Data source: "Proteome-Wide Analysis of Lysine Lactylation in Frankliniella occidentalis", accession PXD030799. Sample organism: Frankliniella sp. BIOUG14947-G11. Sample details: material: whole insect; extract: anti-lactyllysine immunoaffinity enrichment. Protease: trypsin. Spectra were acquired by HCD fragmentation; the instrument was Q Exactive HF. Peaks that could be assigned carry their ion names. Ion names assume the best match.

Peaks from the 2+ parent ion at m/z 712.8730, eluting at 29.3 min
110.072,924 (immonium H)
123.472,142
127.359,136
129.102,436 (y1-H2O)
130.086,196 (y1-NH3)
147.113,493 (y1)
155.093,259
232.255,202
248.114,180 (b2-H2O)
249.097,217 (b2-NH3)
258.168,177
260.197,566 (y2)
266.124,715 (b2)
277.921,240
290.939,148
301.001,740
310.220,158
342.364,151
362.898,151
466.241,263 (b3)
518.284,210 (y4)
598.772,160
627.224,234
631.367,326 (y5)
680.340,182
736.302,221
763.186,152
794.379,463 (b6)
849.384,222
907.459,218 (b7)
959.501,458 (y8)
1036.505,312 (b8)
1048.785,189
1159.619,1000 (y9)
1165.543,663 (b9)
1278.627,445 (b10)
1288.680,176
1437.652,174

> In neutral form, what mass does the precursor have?
Neutral mass: 1423.731 Da; formula: (m/z − 1.00728) × 2.

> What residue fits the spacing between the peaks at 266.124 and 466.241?
The spacing comes out at 200.117. That corresponds to lysine (K) with lactylation, residue mass 200.116.

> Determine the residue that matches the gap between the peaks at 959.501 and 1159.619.
Here the gap is 200.118, a match for lysine (K) with lactylation with its residue mass of 200.116.

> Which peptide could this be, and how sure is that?
HQK(+72.02)VNDLEELK
Match confidence: 0.90